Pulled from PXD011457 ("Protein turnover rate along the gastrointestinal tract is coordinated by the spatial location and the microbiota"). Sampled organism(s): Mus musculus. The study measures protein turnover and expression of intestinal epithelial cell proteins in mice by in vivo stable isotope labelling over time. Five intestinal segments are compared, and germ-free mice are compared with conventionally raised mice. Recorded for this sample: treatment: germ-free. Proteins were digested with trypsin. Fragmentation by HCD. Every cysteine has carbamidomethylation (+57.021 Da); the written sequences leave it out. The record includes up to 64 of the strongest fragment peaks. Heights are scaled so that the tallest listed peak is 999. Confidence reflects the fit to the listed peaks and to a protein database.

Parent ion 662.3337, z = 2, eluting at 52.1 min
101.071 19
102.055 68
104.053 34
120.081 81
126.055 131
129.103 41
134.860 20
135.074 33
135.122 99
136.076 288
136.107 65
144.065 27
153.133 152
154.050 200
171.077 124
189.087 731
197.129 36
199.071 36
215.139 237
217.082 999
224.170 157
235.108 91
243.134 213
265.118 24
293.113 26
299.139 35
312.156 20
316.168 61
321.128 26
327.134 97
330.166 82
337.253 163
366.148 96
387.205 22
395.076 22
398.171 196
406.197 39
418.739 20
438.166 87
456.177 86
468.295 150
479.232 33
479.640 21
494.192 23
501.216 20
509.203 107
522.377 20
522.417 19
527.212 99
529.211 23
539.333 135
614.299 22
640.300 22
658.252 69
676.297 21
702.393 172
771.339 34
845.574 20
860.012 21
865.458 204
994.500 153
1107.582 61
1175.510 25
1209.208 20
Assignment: SEIEYYAMLAK(+6)
Conf.: 99%
Not ruled out: n/a
Modifications: a heavy SILAC label on K11
Monoisotopic mass: 1322.6524 Da
Bonds covered: 9 of 10
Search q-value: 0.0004
Taxon: Mus musculus
Annotated peaks: 102.055 imm(E); 104.053 imm(M); 135.122 y1-H2O; 136.076 imm(Y); 136.107 y1-NH3; 153.133 y1; 189.087 a2; 199.071 b2-H2O; 215.139 int(EI-CO); 217.082 b2; 224.170 y2; 235.108 int(YA); 243.134 int(EI); 265.118 int(EY-CO); 293.113 int(EY); 299.139 int(YY-CO); 312.156 b3-H2O; 316.168 int(AML); 327.134 int(YY); 330.166 b3; 337.253 y3; 366.148 int(YAM); 387.205 int(AMLA); 398.171 int(YYA); 406.197 int(IEY); 438.166 int(EYY-H2O); 456.177 int(EYY); 468.295 y4; 479.232 int(YAML); 527.212 int(EYYA); 529.211 int(YYAM); 539.333 y5; 702.393 y6; 865.458 y7; 994.500 y8; 1107.582 y9